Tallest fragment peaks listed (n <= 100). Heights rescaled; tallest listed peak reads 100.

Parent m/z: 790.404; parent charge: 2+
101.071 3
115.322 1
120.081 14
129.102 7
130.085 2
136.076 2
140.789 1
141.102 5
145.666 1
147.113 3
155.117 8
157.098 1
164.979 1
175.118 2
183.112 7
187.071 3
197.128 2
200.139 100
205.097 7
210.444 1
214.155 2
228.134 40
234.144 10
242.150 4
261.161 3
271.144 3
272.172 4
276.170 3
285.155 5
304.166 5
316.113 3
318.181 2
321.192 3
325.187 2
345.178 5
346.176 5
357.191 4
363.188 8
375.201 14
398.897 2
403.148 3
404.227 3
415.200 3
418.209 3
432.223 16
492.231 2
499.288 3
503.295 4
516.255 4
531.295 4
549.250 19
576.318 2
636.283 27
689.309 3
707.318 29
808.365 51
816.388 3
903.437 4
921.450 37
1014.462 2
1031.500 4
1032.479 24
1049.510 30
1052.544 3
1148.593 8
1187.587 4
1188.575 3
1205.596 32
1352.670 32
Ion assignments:
mz,ion
147.113,y(1)+
234.144,y(2)+
363.188,y(3)+
492.231,y(4)+
549.250,y(5)+
636.283,y(6)+
707.318,y(7)+
808.365,y(8)+
921.450,y(9)+
1049.510,y(10)+
1148.593,y(11)+
1205.596,y(12)+
1352.670,y(13)+
228.134,b(2)+
375.201,b(3)+
432.223,b(4)+
531.295,b(5)+
129.102,y(1)-H2O+
130.085,y(1)-NH3+
345.178,y(3)-H2O+
689.309,y(7)-H2O+
903.437,y(9)-H2O+
1031.500,y(10)-H2O+
1032.479,y(10)-NH3+
516.255,y(10)-H2O++
1187.587,y(12)-H2O+
1188.575,y(12)-NH3+
357.191,b(3)-H2O+
415.200,b(4)-NH3+
200.139,a(2)+
404.227,a(4)+
503.295,a(5)+
157.098,int GV
187.071,int GE
205.097,int FG
214.155,int QL-CO
242.150,int QL
261.161,int IF
285.155,int GVQ
304.166,int FGV
316.113,int GEE
318.181,int IFG
403.148,int SGEE
101.071,imm Q
120.081,imm F
Proposed sequence: NIFGVQLTASGEESK 99%
Matched intensity: 89% | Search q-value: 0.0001 | Precursor neutral mass: 1578.793 Da

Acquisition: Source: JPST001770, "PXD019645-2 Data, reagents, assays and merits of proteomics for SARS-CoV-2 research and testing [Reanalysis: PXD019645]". Digest: trypsin. The data come from Orbitrap Fusion Lumos.